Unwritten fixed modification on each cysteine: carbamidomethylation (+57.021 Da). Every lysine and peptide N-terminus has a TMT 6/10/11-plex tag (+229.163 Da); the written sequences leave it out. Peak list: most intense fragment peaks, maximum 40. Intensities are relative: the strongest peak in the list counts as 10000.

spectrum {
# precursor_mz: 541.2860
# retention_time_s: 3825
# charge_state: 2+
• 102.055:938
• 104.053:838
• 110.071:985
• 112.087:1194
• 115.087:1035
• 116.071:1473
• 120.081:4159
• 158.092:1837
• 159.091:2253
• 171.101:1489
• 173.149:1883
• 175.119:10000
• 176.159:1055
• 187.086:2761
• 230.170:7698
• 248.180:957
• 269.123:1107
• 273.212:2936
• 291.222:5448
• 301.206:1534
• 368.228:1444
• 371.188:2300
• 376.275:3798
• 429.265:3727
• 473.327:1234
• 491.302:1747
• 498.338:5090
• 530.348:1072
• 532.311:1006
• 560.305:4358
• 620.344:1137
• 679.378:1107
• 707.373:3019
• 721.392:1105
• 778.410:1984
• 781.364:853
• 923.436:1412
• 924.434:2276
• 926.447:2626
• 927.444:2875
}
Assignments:
175.119	y1
230.170	intact tag
560.305	b3
120.081	imm. F
429.265	b2
707.373	b4
273.212	a1
778.410	b5
158.092	y1-NH3
301.206	b1
112.087	imm. R-NH3
679.378	a4
532.311	a3
102.055	imm. E
781.364	y6
104.053	imm. M
Best match: AQMFAER, 0.99
Precursor error: -1.3 ppm; Bond coverage: 6 of 6; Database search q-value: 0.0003; Protein's organism: Mus musculus

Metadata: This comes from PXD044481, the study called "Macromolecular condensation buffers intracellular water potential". Derived from Mus musculus. Recorded for this sample: material: primary lung fibroblasts; tmt channels: control, hypoosmotic, hyperosmotic, low temperature, high temperature (duplicates) mixed in one run. The digesting enzyme was trypsin. Fragment spectra were generated by HCD and measured on Q Exactive.